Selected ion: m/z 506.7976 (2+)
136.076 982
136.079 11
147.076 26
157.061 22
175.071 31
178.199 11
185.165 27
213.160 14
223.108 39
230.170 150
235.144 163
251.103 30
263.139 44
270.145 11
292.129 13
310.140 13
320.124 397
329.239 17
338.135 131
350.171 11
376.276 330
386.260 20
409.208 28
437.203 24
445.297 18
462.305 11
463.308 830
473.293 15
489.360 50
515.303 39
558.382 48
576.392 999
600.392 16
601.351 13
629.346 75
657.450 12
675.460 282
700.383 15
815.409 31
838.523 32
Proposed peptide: SSYVLSK[+229.1629]
Est. probability: 0.98
Lower-ranked matches: none
Molecular formula: C43[13C]4H78N9[15N]O14
Matched intensity: 93%
Bonds covered: 5 of 6
Source protein: Glycerol-3-phosphate dehydrogenase, mitochondrial (Gpd2, Q64521)
Taxon: Mus musculus
Marked peaks: 136.076 is immonium Y; 147.076 is a2; 157.061 is b2-H2O; 175.071 is b2; 185.165 is int(VL-CO); 213.160 is int(VL); 223.108 is int(SY-CO); 230.170 is cleaved tag; 235.144 is int(YV-CO); 251.103 is int(SY); 263.139 is int(YV); 310.140 is a3; 320.124 is b3-H2O; 338.135 is b3; 350.171 is int(SYV); 376.276 is y1; 409.208 is a4; 437.203 is b4; 445.297 is y2-H2O; 463.308 is y2; 558.382 is y3-H2O; 576.392 is y3; 657.450 is y4-H2O; 675.460 is y4; 838.523 is y5

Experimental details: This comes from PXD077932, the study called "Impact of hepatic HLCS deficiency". Species of origin: Mus musculus. Sample details: run type: fraction series; material: liver; genotype: Hlcs floxed; time: 24 h fasted; tmt mix: eGFP-injected control and iCre-injected Hlcs liver knockout; fraction: 16. The sample was digested using trypsin. Instrument: Orbitrap Fusion Lumos; fragmentation: HCD.